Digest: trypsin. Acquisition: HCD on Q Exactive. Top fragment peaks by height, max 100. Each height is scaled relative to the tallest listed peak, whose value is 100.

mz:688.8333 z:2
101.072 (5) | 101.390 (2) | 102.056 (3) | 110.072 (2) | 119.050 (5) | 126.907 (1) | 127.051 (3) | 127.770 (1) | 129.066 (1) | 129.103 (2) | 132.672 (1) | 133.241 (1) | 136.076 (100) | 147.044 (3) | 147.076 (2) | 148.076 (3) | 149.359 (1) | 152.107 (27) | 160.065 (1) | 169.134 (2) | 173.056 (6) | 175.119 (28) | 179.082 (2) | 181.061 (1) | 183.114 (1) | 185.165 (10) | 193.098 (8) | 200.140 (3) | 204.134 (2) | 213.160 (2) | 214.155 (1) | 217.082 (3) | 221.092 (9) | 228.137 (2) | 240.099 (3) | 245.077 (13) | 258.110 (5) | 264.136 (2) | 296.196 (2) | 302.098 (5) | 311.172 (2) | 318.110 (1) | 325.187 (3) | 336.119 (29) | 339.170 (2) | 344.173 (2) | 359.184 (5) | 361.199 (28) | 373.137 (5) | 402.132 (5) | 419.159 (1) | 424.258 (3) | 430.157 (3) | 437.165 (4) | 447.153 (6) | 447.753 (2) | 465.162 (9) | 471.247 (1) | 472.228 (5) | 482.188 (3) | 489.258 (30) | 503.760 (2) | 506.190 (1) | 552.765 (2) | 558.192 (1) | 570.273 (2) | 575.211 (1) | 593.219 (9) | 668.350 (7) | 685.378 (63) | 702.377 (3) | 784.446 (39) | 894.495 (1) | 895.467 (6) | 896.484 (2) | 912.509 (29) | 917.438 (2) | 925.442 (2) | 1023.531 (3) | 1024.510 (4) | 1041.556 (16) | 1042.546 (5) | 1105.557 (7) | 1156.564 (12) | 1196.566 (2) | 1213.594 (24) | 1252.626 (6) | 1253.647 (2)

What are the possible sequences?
{"YGDEQVK(+68.03)QWR": "99%"}

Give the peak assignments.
[(101.07, "imm(Q)"), (102.06, "imm(E)"), (136.08, "imm(Y)"), (173.06, "int(GD)"), (175.12, "y1"), (193.10, "a2"), (217.08, "int(DE-CO)"), (221.09, "b2"), (240.10, "int(EQ-H2O)"), (245.08, "int(DE)"), (258.11, "int(EQ)"), (296.20, "int(VK(+68.03))"), (302.10, "int(GDE)"), (318.11, "b3-H2O"), (325.19, "int(K(+68.03)Q)"), (336.12, "b3"), (344.17, "y2-NH3"), (361.20, "y2"), (373.14, "int(DEQ)"), (424.26, "int(QVK(+68.03))"), (430.16, "int(GDEQ)"), (437.17, "a4"), (447.15, "b4-H2O"), (465.16, "b4"), (471.25, "y3-H2O"), (472.23, "y3-NH3"), (489.26, "y3"), (570.27, "y8-NH3++"), (575.21, "b5-H2O"), (593.22, "b5"), (668.35, "y4-NH3"), (685.38, "y4"), (784.45, "y5"), (912.51, "y6"), (1023.53, "y7-H2O"), (1041.56, "y7"), (1156.56, "y8"), (1196.57, "y9-NH3"), (1213.59, "y9")]

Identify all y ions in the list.
y1, y2, y3, y4, y5, y6, y7, y8 and y9.